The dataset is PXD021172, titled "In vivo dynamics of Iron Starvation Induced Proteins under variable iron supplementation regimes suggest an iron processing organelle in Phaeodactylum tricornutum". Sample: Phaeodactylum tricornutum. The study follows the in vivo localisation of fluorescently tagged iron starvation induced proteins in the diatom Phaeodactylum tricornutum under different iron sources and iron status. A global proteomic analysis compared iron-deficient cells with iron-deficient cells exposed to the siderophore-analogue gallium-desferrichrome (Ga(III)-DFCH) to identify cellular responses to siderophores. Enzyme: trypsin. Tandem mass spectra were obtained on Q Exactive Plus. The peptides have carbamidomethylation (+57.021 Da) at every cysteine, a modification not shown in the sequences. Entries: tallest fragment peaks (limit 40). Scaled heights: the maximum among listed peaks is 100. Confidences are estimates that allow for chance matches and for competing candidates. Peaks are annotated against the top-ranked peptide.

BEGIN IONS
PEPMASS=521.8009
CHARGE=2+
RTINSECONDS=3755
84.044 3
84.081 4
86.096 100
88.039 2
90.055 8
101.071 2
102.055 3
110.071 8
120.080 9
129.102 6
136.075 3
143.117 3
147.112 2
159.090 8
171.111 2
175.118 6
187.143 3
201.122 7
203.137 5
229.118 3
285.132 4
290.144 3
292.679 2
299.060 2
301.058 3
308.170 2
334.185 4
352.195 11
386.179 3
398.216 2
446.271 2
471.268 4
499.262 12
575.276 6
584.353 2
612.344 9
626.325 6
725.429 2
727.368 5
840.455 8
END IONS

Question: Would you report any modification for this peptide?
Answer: No.

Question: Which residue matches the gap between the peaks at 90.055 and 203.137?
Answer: The separation is 113.082, consistent with leucine or isoleucine (L/I) at residue mass 113.084.

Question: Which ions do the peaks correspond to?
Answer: y1 = 90.06; y2 = 203.14; b3 = 352.20; b4 = 499.26; b5 = 612.34; b6 = 725.43; b7 = 840.46; b3-H2O = 334.19; a2 = 187.14; a4 = 471.27; a5 = 584.35; int(LD-CO) = 201.12; int(LD) = 229.12; int(HF) = 285.13; int(THF) = 386.18; int(HFL) = 398.22; imm(L/I) = 86.10; imm(D) = 88.04; imm(H) = 110.07; imm(F) = 120.08

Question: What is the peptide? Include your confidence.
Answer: ITHFLLDIA, confident, 99%